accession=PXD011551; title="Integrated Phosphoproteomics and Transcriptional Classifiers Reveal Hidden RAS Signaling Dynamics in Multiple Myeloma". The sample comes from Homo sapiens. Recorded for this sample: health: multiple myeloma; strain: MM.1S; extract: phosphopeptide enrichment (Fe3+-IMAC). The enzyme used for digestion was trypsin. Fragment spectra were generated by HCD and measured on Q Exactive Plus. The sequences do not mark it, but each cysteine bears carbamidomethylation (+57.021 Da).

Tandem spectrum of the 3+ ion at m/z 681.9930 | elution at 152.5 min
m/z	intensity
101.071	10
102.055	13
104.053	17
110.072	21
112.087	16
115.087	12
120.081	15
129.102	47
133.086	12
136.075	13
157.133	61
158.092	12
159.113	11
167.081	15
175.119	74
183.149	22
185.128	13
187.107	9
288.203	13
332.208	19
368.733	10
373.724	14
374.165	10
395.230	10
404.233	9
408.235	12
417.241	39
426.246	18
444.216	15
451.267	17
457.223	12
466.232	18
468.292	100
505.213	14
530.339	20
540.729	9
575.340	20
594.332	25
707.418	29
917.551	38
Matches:
  ALPRRS[Phospho]TS[Phospho]PIIGS[Phospho]PPVR 0.55
  ALPRRST[Phospho]S[Phospho]PIIGS[Phospho]PPVR 0.05
Measured neutral mass: 2042.957 Da
Peak labels for the leading candidate: 175.12 y1 | 468.29 y4 | 185.13 b2 | 158.09 y1-NH3 | 451.27 y4-NH3 | 594.33 y6-H3PO4 | 707.42 y7-H3PO4 | 917.55 y9-H3PO4 | 332.21 b6-H3PO4^2 | 466.23 b8-H3PO4^2 | 157.13 a2 | 112.09 immonium R-NH3